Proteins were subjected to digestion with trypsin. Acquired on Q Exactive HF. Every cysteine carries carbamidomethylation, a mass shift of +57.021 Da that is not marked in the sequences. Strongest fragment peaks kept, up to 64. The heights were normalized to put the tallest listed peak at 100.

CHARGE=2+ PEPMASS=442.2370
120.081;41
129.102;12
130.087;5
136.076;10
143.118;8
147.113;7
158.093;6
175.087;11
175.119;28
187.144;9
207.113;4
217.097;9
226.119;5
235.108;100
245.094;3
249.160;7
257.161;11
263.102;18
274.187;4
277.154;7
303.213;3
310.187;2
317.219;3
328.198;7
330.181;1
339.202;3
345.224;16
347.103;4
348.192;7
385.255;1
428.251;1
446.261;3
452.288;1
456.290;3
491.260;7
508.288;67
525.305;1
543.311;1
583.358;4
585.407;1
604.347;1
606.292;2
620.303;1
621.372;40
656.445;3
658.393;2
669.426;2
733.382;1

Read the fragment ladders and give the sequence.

Charge 2+ and m/z 442.2370 put the neutral mass of the precursor at 882.459 Da.

The y series goes from the C-terminus, and its starting value is water plus a proton (19.018):
y1 175.119: +156.101 = R
y2 274.187: +99.068 = V
y3 345.224: +71.037 = A
y4 508.288: +163.064 = Y
y5 621.372: +113.084 = L/I
The last y ion falls 262.09 short of MH+, which corresponds to a mass that would fit D + F, or M + M

Sequence with mass gaps: <262.09>LYAVR. L = Leu or Ile.

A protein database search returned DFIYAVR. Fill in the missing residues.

262.09 = DF (calculated 262.095)
Its calculated mass is 882.460 Da, and the precursor gives 882.459.

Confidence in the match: high
Identified fragments: 120.08 [imm(F)] | 136.08 [imm(Y)] | 158.09 [y1-17] | 175.12 [y1] | 235.11 [a2] | 245.09 [b2-18] | 249.16 [int IY-28] | 257.16 [y2-17] | 263.10 [b2] | 274.19 [y2] | 277.15 [int IY] | 328.20 [y3-17] | 345.22 [y3] | 348.19 [a3] | 491.26 [y4-17] | 508.29 [y4] | 604.35 [y5-17] | 621.37 [y5]